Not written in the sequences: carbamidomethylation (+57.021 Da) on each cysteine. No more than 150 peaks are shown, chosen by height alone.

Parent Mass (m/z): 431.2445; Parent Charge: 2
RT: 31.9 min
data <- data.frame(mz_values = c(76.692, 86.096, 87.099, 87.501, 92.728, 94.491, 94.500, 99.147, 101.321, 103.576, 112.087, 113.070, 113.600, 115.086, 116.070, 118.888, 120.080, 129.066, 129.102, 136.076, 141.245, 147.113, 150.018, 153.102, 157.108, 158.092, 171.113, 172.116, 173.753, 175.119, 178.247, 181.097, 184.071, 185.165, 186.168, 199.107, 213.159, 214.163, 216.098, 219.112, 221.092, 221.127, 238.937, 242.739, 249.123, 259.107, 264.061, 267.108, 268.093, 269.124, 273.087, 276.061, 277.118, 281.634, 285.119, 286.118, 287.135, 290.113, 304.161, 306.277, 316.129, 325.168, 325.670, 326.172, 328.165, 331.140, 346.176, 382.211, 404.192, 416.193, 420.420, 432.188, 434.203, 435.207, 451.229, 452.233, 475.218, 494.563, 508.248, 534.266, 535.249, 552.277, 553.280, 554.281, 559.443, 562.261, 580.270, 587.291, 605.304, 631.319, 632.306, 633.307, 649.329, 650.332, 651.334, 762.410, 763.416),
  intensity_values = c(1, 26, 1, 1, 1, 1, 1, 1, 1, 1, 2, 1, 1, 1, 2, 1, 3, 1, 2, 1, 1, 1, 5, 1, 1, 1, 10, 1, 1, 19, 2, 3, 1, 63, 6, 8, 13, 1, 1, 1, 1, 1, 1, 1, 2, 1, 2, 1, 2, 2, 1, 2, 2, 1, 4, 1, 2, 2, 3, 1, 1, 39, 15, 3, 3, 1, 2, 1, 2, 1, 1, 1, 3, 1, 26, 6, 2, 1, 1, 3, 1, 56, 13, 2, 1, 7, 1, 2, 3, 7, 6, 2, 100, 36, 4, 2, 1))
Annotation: 86.096 -> imm L/I | 87.099 -> imm L/I isotope | 112.087 -> imm R-17 | 120.080 -> imm F | 157.108 -> y1-18 | 158.092 -> y1-17 | 171.113 -> internal-PT-28 | 172.116 -> internal-PT-28 isotope | 175.119 -> y1 | 181.097 -> internal-PT-18 | 185.165 -> a2 | 186.168 -> a2 isotope | 199.107 -> internal-PT | 213.159 -> b2 | 214.163 -> b2 isotope | 221.127 -> internal-TF-28 | 249.123 -> internal-TF | 259.107 -> internal-FE-18 | 277.118 -> internal-FE | 287.135 -> y2-17 | 304.161 -> y2 | 325.168 -> y5^2 | 325.670 -> y5^2 isotope | 326.172 -> y5^2 2nd isotope | 328.165 -> internal-PTF-18 | 346.176 -> internal-PTF | 434.203 -> y3-17 | 435.207 -> y3-17 isotope | 451.229 -> y3 | 452.233 -> y3 isotope | 475.218 -> internal-PTFE | 534.266 -> y4-18 | 535.249 -> y4-17 | 552.277 -> y4 | 553.280 -> y4 isotope | 554.281 -> y4 2nd isotope | 631.319 -> y5-18 | 632.306 -> y5-17 | 633.307 -> y5-17 isotope | 649.329 -> y5 | 650.332 -> y5 isotope | 651.334 -> y5 2nd isotope | 762.410 -> y6 | 763.416 -> y6 isotope
Sequence: VLPTFER
Match probability: 0.99
Elemental formula: C40H64N10O11
Error: -1.3 ppm
Matched intensity: 87%
Bonds covered: 6 of 6
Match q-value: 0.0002

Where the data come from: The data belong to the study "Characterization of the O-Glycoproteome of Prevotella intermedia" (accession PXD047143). Biological source: Prevotella intermedia ATCC 25611 = DSM 20706. Sample conditions: strain: ATCC 25611. The proteins had been digested by trypsin. These spectra were measured on Orbitrap Fusion Lumos.